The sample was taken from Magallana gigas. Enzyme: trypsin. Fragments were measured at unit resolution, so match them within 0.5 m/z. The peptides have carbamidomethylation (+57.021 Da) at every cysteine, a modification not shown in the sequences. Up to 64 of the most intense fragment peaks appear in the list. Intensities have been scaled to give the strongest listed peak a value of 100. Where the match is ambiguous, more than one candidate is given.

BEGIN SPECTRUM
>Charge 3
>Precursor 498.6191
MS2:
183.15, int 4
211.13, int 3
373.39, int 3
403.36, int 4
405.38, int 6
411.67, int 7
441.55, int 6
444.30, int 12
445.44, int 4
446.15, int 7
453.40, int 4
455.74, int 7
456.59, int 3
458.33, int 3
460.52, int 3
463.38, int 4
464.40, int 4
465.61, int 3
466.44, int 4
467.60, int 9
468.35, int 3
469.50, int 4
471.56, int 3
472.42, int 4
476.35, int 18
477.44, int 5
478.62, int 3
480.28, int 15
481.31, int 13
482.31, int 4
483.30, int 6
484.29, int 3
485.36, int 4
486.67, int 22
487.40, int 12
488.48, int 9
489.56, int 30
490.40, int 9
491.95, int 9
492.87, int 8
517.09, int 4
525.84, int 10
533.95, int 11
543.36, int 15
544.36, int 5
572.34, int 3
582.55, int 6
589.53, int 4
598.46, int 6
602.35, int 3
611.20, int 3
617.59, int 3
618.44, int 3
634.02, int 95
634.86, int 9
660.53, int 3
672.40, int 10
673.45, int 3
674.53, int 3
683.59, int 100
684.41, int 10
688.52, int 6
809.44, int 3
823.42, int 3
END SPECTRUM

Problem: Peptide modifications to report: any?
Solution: No.

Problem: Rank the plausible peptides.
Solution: KVAEKEHEVAVVR
Conf.: secure, 99%

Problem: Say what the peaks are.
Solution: 373.39: y3 | 444.30: y4 | 543.36: y5 | 672.40: y6 | 809.44: y7 | 405.38: y7++ | 533.95: y9++ | 598.46: y10++ | 634.02: y11++ | 683.59: y12++ | 476.35: b8++ | 525.84: b9++ | 445.44: y4 M+1 | 544.36: y5 M+1 | 673.45: y6 M+1

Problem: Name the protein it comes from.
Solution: 2-oxoglutarate dehydrogenase, mitochondrial (A0A8W8HM48), residues 888 to 900; the same sequence is also encoded elsewhere (other genes: 4).

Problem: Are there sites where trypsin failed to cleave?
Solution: The sequence shows 2: after K1 and K5.

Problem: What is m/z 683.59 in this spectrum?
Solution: That peak, m/z 683.59, is y12++: the last 12 residues (VAEKEHEVAVVR), charge 2+.